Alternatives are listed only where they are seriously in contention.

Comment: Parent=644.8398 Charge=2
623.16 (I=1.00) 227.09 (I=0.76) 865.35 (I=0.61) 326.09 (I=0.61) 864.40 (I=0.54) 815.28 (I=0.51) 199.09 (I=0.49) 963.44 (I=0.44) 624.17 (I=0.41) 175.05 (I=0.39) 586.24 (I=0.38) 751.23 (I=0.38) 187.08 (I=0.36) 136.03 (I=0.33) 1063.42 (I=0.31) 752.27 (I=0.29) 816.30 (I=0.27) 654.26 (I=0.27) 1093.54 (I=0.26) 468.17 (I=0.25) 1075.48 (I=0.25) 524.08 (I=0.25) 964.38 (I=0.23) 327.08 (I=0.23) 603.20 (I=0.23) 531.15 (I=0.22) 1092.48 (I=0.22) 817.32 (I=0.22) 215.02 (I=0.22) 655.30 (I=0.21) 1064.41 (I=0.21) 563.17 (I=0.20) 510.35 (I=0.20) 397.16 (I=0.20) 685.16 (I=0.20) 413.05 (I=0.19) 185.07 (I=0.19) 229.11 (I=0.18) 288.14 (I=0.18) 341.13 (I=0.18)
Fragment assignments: y1 at 175.05, y5 at 623.16, y6 at 751.23, y7 at 864.40, y8 at 963.44, y9 at 1092.48, b3 at 326.09, y2-NH3 at 215.02, y9-NH3 at 1075.48, a4 at 397.16, imm(Y) at 136.03, y5 iso1 at 624.17, y8 iso1 at 964.38
Likeliest peptide: VPEVLQPYMGR
Estimated confidence: almost certain, 99%
Modified residues: none | Calculated mass: 1287.6645 Da | Mass error: +0.4 ppm | Matched intensity: 40% | Protein match: Serine--tRNA ligase (serS, Q10YR2) | Residues: 412-422 | Taxon: Trichodesmium erythraeum | Measured neutral mass: 1287.665 Da

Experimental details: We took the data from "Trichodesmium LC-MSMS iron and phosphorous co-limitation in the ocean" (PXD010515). In terms of species, the sample is from Trichodesmium erythraeum IMS101. Protease: trypsin. Measurements were performed with Orbitrap Fusion as the instrument. Fragment tolerance: 0.5 m/z.